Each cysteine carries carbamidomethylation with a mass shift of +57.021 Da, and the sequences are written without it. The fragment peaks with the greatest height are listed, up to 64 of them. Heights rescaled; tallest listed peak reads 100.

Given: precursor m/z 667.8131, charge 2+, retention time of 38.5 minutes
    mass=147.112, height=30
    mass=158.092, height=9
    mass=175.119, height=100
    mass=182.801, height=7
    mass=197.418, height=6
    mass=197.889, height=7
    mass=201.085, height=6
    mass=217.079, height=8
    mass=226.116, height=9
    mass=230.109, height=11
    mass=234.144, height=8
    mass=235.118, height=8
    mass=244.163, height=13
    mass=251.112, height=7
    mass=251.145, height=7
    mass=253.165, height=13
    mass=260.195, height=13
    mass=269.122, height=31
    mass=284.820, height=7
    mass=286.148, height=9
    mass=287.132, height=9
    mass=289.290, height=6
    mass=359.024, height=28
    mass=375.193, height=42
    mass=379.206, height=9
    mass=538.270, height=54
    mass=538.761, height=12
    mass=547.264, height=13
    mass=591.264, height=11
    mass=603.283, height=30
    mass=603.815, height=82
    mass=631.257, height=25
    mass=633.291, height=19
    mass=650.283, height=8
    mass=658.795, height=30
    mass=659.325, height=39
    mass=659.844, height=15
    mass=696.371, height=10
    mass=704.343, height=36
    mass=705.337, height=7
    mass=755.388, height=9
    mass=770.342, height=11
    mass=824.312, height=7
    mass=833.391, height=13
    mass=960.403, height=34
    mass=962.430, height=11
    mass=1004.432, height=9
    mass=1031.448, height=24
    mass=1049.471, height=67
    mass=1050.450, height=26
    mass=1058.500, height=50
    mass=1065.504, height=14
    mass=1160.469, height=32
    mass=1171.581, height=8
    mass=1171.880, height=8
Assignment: ERSEELSEAER
P(correct): 0.99
Formula: C52H87N17O24 | Calculated monoisotopic mass: 1333.6110 Da | Organism: Homo sapiens | Observed mass: 1333.612 Da
What each peak is:
158.092  y1-NH3
175.119  y1
269.122  b2-NH3
286.148  b2
287.132  y2-NH3
375.193  y3
591.264  y5
603.283  y10++
631.257  b5
658.795  prec-H2O++
704.343  y6
833.391  y7
960.403  b8
962.430  y8
1031.448  b9
1049.471  y9

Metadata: This sample is of Homo sapiens origin. Experimental condition: material: primary meningeal cells; extract: tryptic digest, total proteome. The digesting enzyme was trypsin. The instrument was Q Exactive HF.